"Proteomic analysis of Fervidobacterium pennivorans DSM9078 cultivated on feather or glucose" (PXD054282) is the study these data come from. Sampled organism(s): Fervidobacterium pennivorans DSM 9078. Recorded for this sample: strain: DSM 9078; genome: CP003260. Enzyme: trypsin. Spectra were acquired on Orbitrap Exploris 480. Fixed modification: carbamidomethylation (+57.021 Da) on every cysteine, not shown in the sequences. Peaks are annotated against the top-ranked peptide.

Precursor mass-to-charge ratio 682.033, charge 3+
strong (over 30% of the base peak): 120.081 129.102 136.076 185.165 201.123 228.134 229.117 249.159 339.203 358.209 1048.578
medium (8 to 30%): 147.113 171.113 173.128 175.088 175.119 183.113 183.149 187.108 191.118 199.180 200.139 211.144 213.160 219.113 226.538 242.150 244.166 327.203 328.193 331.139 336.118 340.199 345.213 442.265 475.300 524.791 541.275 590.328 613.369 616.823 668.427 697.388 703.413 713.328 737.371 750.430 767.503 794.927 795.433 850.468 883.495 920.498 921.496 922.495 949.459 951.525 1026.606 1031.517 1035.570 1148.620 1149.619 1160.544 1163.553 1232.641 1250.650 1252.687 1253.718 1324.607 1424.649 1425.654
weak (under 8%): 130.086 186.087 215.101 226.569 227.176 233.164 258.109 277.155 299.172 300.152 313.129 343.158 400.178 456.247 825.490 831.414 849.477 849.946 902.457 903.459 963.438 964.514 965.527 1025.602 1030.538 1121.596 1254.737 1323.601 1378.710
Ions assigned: 175.119 is y(1), 475.300 is y(4), 590.328 is y(5), 703.413 is y(6), 850.468 is y(7), 951.525 is y(8), 1048.578 is y(9), 524.791 is y(9)++, 1250.650 is y(10), 1378.710 is y(11), 794.927 is y(13)++, 229.117 is b(2), 328.193 is b(3), 456.247 is b(4), 1232.641 is y(10)-H2O, 616.823 is y(10)-H2O++, 849.946 is y(14)-H2O++, 201.123 is a(2), 300.152 is internal LDA, 339.203 is internal QPL, 541.275 is internal PLQW[Oxidation], 120.081 is imm(F), 795.433 is y(13)++ isotope
Ranking:
#1 IDVQPLQW[Oxidation]PTFLDATKR [probable]
PTMs: oxidation on W8; Calculated monoisotopic mass: 2043.0789 Da; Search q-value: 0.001; Source protein: ABC-type dipeptide transport system, periplasmic component (Ferpe_0761, H9UBI5); Location: 474-490; Species: Fervidobacterium pennivorans; Measured neutral mass: 2043.077 Da; Order taken from the database: I1-D2, P5-L6, A14-K16